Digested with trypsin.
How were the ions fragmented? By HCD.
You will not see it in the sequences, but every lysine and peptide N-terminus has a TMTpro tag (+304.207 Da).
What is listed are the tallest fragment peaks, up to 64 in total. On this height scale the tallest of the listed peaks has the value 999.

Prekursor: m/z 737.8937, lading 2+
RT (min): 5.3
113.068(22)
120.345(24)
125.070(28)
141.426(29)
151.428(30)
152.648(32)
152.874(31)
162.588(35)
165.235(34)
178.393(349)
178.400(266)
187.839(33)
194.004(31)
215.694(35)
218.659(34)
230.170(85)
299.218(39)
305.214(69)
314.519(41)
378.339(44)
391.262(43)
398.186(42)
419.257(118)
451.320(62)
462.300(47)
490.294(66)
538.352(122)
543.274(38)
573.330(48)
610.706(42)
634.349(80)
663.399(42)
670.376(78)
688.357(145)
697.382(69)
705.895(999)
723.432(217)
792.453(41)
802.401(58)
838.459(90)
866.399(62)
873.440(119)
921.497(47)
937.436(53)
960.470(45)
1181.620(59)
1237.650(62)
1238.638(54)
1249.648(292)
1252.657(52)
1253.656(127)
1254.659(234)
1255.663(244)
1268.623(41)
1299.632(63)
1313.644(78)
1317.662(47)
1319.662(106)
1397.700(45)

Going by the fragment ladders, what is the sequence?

With m/z 737.8937 and charge 2+, the precursor has a neutral mass of 1473.773 Da.

Starting from water plus a proton (19.018), the y series reads from the C-terminus:
y1 451.320: +432.302 = K(+304.21)
y2 538.352: +87.032 = S
y4 723.432: +185.080 = a gap consistent with A + N, or G + Q
y5 838.459: +115.027 = D
Delta (MH+ - last y): 636.32 = an unread stretch

b ladder from the N-terminus, baseline proton = 1.007:
b1 419.257: +418.250 = N with the terminal +304.21
b2 490.294: +71.037 = A
b 866.399: +376.105 = an unread stretch
b 937.436: +71.037 = A
Between the last b ion and the whole peptide (MH+ - H2O): 519.33 = a gap consistent with K(+304.21) + S

Given the precursor mass, the b ion at 490.294 and the y ion at 838.459 break bonds that are 147.03 apart: M(+15.99)
Given the precursor mass, the b ion at 866.399 and the y ion at 723.432 break bonds that are 114.04 apart: N

It matches NAM[+15.9949]DNASK, which is 1473.774 Da by calculation.

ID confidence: confident
Fragment matches:
y1	451.32
y2	538.35
y4	723.43
y5	838.46
b1	419.26
b2	490.29
b5	866.40
b6	937.44
y6-CH4SO	921.50
b3-CH4SO	573.33
b4-CH4SO	688.36
b5-CH4SO	802.40
b6-CH4SO	873.44
b7-CH4SO	960.47
a1	391.26
a2	462.30
parent-CH4SO²⁺	705.90
cleaved tag	305.21